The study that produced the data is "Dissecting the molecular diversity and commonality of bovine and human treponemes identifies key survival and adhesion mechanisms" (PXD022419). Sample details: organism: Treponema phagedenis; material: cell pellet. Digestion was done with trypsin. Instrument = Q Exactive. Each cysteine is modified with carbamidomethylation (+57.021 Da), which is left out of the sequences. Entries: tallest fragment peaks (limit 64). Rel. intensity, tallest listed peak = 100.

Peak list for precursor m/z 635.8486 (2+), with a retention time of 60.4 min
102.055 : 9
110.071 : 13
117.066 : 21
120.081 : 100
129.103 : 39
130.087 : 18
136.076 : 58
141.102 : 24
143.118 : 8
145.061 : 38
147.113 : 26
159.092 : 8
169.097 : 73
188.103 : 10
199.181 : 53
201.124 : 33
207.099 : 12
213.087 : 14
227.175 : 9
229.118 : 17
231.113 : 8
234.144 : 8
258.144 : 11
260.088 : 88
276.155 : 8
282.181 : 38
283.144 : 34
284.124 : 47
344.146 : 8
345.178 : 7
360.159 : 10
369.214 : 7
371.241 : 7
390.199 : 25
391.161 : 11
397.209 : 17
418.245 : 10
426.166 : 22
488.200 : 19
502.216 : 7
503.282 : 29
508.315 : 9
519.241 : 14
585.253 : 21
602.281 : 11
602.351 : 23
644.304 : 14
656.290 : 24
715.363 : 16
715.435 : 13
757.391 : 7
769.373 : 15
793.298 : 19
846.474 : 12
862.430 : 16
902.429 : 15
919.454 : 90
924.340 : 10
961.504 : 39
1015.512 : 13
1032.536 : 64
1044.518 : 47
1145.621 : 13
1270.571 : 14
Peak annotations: 147.113 (y1); 508.315 (y4); 1044.518 (y10); 227.175 (b2); 129.103 (y1-H2O); 130.087 (y1-NH3); 199.181 (a2); 120.081 (imm F); 136.076 (imm Y)
ID: IIGGGMAYTFLK (prob. 50%)
Observed mass: 1269.683 Da